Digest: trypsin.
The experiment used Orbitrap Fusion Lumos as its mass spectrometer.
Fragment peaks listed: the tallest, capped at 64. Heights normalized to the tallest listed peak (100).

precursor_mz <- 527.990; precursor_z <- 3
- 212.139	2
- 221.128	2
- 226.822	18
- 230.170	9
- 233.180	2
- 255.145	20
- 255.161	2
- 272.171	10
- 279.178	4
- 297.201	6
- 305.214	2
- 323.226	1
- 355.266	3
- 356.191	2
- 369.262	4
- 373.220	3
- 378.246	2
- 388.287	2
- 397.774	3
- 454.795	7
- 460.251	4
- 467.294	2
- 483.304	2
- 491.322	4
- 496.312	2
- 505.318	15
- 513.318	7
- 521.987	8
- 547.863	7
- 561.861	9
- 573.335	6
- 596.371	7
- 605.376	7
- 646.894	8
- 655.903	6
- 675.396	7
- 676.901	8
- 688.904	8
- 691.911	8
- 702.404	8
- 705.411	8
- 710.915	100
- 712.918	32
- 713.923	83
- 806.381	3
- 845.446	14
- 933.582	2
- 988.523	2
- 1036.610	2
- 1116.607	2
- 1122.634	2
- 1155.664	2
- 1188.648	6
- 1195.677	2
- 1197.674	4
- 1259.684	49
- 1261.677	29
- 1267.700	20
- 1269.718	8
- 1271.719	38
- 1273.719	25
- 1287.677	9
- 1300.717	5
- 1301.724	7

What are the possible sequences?
[TMTpro]-K[TMTpro]GNTISTPR, probability 0.99

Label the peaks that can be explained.
255.145 -> y(2)-NH3, 505.318 -> b(4)^2, 845.446 -> y(8), 272.171 -> y(2), 561.861 -> b(5)^2, 646.894 -> b(7)-H2O^2, 521.987 -> prec-H2O^3, 605.376 -> b(6)^2, 596.371 -> b(6)-H2O^2, 454.795 -> b(3)^2, 655.903 -> b(7)^2, 573.335 -> y(5), 460.251 -> y(4), 369.262 -> b(1)^2, 373.220 -> y(3), 397.774 -> b(2)^2, 305.214 -> cleaved tag, 496.312 -> b(4)-H2O^2, 356.191 -> y(3)-NH3

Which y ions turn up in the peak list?
y2, y3, y4, y5 and y8.